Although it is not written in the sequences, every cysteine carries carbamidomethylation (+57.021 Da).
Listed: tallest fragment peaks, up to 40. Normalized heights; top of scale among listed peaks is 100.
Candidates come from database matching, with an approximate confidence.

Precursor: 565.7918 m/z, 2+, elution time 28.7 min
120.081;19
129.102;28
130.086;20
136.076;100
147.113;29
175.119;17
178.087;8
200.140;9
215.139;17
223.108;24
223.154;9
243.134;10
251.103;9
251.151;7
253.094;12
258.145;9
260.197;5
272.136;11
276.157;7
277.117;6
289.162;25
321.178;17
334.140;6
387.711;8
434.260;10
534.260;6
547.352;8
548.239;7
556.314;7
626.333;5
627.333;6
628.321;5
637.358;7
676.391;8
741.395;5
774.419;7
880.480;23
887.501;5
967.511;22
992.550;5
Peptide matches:
#1 YSGFEIISSK [99%]
PTMs: none; Formula: C52H79N11O17; Bond coverage: 7 of 9; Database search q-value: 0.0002; Observed mass: 1129.569 Da
Peak labels: 120.081 is imm(F); 129.102 is y1-H2O; 130.086 is y1-NH3; 136.076 is imm(Y); 147.113 is y1; 215.139 is int(EI-CO); 223.108 is a2; 243.134 is int(EI); 251.103 is b2; 277.117 is int(FE); 321.178 is y3; 334.140 is int(GFE); 434.260 is y4; 547.352 is y5; 676.391 is y6; 880.480 is y8; 967.511 is y9

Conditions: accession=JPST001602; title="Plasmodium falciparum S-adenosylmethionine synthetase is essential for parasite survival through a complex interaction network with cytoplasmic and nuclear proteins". Conditions of this sample: organism: Plasmodium falciparum; strain: NF54; extract: streptavidin pull-down of biotinylated proteins; method: nanoLC-MS/MS Orbitrap Exploris 480 DDA positive mode. Digestion was done with trypsin. Fragmentation | HCD.